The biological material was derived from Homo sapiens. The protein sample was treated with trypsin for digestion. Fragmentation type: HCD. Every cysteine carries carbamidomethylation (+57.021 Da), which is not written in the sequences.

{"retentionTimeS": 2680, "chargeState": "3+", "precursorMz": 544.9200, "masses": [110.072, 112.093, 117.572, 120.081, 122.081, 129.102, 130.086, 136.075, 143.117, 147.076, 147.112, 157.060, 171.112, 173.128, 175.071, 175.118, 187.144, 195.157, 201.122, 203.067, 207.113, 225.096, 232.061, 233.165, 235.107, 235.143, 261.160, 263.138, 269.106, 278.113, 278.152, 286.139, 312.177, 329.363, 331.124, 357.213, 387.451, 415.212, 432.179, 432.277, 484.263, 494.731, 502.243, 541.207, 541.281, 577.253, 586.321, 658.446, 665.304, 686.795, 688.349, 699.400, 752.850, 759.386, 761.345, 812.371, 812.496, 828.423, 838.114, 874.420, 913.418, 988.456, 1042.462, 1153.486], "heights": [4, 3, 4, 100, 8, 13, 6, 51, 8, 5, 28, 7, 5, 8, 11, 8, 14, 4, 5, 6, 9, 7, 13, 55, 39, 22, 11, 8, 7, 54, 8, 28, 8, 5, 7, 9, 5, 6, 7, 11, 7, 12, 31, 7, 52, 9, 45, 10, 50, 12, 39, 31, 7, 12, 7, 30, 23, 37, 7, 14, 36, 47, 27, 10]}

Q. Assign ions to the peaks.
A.
mz,ion
147.112,y1 +K
278.152,y2 +M
415.212,y3 +H
502.243,y4 +S
665.304,y5 +Y
812.371,y6 +F
913.418,y7 +T
1042.462,y8 +E
686.795,y11++ +SDQ
261.160,b2 +IF
129.102,y1-H2O
130.086,y1-NH3
1153.486,y9-NH3
577.253,y9-NH3++
233.165,a2
175.071,int. SD-CO
203.067,int. SD
207.113,int. FS-CO
225.096,int. SH
235.107,int. FS
269.106,int. HM
331.124,int. SDQ
110.072,Imm-H
120.081,Imm-F
136.075,Imm-Y

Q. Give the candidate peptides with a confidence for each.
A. {"IFSDQETFYSHMK": "90%"}

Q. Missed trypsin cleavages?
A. No missed sites.